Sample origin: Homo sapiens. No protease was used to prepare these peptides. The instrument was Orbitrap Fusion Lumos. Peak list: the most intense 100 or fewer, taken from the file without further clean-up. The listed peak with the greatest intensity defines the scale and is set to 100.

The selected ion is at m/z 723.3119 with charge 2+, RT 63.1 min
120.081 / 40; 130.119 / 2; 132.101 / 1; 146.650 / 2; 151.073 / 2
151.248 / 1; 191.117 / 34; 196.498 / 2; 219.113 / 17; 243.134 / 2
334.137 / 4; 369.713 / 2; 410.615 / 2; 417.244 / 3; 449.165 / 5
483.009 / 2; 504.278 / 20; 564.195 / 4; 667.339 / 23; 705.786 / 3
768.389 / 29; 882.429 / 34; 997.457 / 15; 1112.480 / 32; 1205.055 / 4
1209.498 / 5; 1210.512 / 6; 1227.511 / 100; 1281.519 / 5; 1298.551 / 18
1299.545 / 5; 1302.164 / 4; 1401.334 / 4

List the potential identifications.
FADDDNTYSREL
Confidence: confident

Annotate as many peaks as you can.
| m/z | ion |
|---|---|
| 132.101 | y_1 |
| 417.244 | y_3 |
| 504.278 | y_4 |
| 667.339 | y_5 |
| 768.389 | y_6 |
| 882.429 | y_7 |
| 997.457 | y_8 |
| 1112.480 | y_9 |
| 1227.511 | y_10 |
| 1298.551 | y_11 |
| 219.113 | b_2 |
| 334.137 | b_3 |
| 449.165 | b_4 |
| 564.195 | b_5 |
| 243.134 | y_2-H2O |
| 1209.498 | y_10-H2O |
| 1281.519 | y_11-NH3 |
| 191.117 | a_2 |
| 120.081 | imm. F |
| 1210.512 | y_10-H2O isotope |
| 1299.545 | y_11 isotope |

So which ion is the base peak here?
The peak at m/z 1227.511 belongs to y_10, i.e. the last 10 residues (DDDNTYSREL), charge 1+.

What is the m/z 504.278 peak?
m/z 504.278 corresponds to y_4, i.e. the last 4 residues (SREL), charge 1+.

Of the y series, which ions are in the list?
y1, y3, y4, y5, y6, y7, y8, y9, y10 and y11.